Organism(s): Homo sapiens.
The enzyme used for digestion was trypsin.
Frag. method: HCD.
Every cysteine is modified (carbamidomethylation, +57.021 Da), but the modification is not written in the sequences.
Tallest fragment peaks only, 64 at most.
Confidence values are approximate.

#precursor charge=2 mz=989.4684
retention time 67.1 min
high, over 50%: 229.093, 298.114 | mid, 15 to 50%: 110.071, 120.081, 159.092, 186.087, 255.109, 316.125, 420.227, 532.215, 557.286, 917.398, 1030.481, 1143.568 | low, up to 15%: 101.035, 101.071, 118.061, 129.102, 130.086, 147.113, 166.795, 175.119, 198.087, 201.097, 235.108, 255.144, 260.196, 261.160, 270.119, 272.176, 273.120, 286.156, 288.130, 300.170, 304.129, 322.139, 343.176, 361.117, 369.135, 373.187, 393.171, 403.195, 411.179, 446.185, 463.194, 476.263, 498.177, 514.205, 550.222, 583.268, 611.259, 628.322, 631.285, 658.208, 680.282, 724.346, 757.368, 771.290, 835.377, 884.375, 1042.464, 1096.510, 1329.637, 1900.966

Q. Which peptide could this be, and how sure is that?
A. [Carbamyl]-GQSFSVWILCEAHCLK
Match confidence: near certain

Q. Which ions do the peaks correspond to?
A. 147.113 y1, 260.196 y2, 420.227 y3, 557.286 y4, 628.322 y5, 757.368 y6, 917.398 y7, 1030.481 y8, 1143.568 y9, 1329.637 y10, 101.035 b1, 229.093 b2, 316.125 b3, 463.194 b4, 550.222 b5, 835.377 b7, 129.102 y1-18, 130.086 y1-17, 298.114 b3-18, 532.215 b5-18, 631.285 b6-18, 201.097 a2, 288.130 a3, 235.108 SF internal, 272.176 WI-28 internal, 286.156 VW internal, 300.170 WI internal, 304.129 SFS-18 internal, 322.139 SFS internal, 361.117 CEA internal, 369.135 AHC internal, 373.187 SVW internal, 411.179 HCL internal, 498.177 CEAH internal, 101.071 imm. Q, 110.071 imm. H, 120.081 imm. F, 159.092 imm. W